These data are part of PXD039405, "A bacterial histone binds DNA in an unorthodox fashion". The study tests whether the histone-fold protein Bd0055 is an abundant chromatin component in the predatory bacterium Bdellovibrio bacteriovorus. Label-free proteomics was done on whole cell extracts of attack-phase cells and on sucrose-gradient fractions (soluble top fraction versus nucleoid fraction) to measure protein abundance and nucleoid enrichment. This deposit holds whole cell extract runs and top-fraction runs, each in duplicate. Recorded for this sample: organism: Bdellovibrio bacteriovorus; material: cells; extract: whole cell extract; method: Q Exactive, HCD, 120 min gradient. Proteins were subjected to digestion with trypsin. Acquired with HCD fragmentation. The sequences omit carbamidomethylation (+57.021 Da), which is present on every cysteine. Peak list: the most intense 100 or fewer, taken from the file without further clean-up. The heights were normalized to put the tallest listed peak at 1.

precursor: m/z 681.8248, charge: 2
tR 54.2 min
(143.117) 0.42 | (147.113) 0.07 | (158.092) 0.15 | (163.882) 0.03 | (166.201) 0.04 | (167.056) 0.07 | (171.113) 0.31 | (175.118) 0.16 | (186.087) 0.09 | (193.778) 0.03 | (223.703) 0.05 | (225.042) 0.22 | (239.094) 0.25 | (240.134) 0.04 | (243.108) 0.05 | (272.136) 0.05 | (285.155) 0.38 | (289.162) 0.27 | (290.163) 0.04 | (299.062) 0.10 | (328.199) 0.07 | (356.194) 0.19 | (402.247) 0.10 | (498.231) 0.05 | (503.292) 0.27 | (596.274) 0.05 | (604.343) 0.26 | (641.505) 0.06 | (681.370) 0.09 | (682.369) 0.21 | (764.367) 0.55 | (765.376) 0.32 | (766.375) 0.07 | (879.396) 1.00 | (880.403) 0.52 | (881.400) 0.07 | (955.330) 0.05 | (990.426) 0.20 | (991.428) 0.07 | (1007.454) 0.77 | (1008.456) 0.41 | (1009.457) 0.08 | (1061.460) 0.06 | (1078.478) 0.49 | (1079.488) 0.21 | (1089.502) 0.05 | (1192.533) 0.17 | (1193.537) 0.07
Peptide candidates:
* GLNAQDCTTINR 0.99
Precursor error: -0.5 ppm | Intensity explained: 84% | Bond coverage: 10 of 11
Fragment matches: 175.118 is y1, 289.162 is y2, 402.247 is y3, 503.292 is y4, 604.343 is y5, 764.367 is y6, 879.396 is y7, 1007.454 is y8, 1078.478 is y9, 1192.533 is y10, 171.113 is b2, 285.155 is b3, 356.194 is b4, 158.092 is y1-NH3, 272.136 is y2-NH3, 990.426 is y8-NH3, 1061.460 is y9-NH3, 143.117 is a2, 328.199 is a4, 186.087 is int(NA), 290.163 is y2 iso1, 765.376 is y6 iso1, 766.375 is y6 iso2, 880.403 is y7 iso1, 881.400 is y7 iso2, 991.428 is y8-NH3 iso1, 1008.456 is y8 iso1, 1009.457 is y8 iso2, 1079.488 is y9 iso1, 1193.537 is y10 iso1